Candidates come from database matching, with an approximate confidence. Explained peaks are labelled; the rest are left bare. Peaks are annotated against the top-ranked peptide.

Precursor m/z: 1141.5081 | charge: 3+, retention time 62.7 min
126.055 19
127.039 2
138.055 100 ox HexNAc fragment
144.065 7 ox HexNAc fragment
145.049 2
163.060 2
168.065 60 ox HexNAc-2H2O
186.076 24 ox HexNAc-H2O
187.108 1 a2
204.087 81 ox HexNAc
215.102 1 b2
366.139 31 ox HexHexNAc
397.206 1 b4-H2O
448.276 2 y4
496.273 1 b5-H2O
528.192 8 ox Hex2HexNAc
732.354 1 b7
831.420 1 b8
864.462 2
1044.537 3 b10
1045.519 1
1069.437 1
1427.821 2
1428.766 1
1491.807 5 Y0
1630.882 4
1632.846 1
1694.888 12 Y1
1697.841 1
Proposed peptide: DVLSVM(+15.99)AVNVSTLK plus an N-glycan near 1931 Da; its composition is open
Reliability: probable, 90%
Other contenders: n/a
Precursor neutral mass: 3421.502 Da

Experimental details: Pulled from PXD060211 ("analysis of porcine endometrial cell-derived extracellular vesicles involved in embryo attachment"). The sample was prepared from Sus scrofa domesticus. Recorded for this sample: strain: primary endometrial cells; material: extracellular vesicles from cell culture medium; medium: DMEM without fetal bovine serum. For digestion, trypsin was used. Spectra were acquired on Q Exactive.